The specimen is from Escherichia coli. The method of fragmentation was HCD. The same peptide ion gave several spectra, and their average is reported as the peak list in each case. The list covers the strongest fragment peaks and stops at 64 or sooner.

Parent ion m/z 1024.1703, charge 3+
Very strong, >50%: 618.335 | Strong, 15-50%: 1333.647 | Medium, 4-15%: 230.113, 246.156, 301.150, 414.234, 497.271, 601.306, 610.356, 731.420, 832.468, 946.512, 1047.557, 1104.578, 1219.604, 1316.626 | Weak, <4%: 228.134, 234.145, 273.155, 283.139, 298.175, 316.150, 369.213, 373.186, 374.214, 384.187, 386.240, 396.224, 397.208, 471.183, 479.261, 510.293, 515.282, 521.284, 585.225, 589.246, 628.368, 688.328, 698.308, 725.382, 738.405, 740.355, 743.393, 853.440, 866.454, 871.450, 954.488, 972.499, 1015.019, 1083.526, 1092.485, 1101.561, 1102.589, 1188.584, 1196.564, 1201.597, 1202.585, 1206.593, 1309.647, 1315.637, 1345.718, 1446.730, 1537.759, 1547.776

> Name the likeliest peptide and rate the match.
* TGAALTLDGATFSSETTLNN[Deamidated]GTNTIPFQAR (98%)

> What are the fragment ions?
618.335: y5
1333.647: y12
1219.604: y11
301.150: b4
1104.578: y10
497.271: b6-H2O
230.113: b3
731.420: y6
414.234: b5
946.512: y8
832.468: y7
601.306: y5-NH3
1047.557: y9
246.156: y2
1316.626: y12-NH3
610.356: b7-H2O
515.282: b6
386.240: a5
743.393: b8
954.488: b11-H2O
853.440: b10-H2O
1101.561: b12-H2O
871.450: b10
1446.730: y13
396.224: b5-H2O
972.499: b11
374.214: y3
373.186: int PFQ
1315.637: y12-H2O
628.368: b7
1202.585: y11-NH3
1206.593: b13
725.382: b8-H2O
283.139: b4-H2O
1188.584: b13-H2O
1547.776: y14
521.284: y4
1201.597: y11-H2O
228.134: int LN
273.155: a4

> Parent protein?
Type-1 fimbrial protein, A chain (fimA, P04128), residues 130 to 159.

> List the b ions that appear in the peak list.
b3, b4, b5, b6, b7, b8, b10, b11 and b13.